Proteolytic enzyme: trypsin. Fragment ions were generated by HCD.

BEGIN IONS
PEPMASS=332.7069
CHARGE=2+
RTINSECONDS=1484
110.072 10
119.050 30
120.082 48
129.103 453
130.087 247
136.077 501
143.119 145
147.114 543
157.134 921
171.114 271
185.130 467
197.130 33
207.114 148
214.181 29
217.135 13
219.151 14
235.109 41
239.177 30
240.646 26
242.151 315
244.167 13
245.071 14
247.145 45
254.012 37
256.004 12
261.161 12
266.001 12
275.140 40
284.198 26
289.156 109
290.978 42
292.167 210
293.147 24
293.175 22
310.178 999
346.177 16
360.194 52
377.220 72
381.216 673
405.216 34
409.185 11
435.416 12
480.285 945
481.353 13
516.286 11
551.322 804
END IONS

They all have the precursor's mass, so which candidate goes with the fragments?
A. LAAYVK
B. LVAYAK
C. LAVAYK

C = LAVAYK.

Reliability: confident
Fragment assignments: {"y2": 310.18, "y4": 480.29, "a2": 157.13, "y5": 551.32, "y3": 381.22, "y1": 147.11, "Y immonium": 136.08, "b2": 185.13, "y1-H2O": 129.10, "AVA internal": 242.15, "AV internal": 171.11, "y1-NH3": 130.09, "y2-H2O": 292.17, "AY-CO internal": 207.11, "AV-CO internal": 143.12, "AY internal": 235.11, "AVAY internal": 405.22, "y4 2+": 240.65, "b3": 284.20}